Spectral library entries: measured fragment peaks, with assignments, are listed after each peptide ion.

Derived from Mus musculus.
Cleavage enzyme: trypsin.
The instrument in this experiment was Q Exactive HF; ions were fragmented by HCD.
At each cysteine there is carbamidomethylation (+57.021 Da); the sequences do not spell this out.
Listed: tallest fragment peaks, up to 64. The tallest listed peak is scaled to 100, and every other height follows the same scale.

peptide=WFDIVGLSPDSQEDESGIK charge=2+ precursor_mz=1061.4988
[120.081,13] "immonium F" / [129.102,10] "y1-H2O" / [130.065,10] / [132.080,6] / [147.113,11] "y1" / [159.091,46] "immonium W"
[170.060,7] / [201.123,11] "internal LS" / [205.097,8] / [226.117,8] / [229.119,12] "internal DI" / [234.127,10]
[258.108,8] "internal QE" / [259.091,11] / [260.195,9] "y2" / [286.154,13] / [289.133,20] / [304.958,6]
[306.159,34] "a2" / [317.129,6] / [328.187,8] "internal DIV" / [334.153,27] "b2" / [355.161,17] / [376.187,21] "internal FDI"
[385.208,8] "internal DIVG" / [404.249,13] "y4" / [414.142,9] / [432.154,63] / [449.181,100] "b3" / [475.251,7] "internal FDIV"
[501.164,7] / [517.250,16] / [533.292,18] "y5" / [534.273,25] "a4" / [548.246,9] / [562.265,16] "b4"
[616.310,7] / [619.290,6] / [630.318,6] / [648.320,13] "y6" / [661.330,7] "b5" / [672.239,9]
[718.353,10] "b6" / [742.351,7] / [777.361,15] "y7" / [801.296,6] / [992.450,28] "y9" / [1044.499,7]
[1045.489,6] / [1052.490,6] "p-H2O++" / [1058.431,8] / [1107.477,9] "y10" / [1136.496,7] / [1137.484,9]
[1204.530,95] "y11" / [1273.555,7] "y12-H2O" / [1291.561,88] "y12" / [1330.645,8] / [1332.656,8] / [1404.651,15] "y13"
[1443.658,7] "y14-H2O" / [1461.665,78] "y14" / [1560.734,33] "y15" / [1788.852,8] "y17"
Reliability: high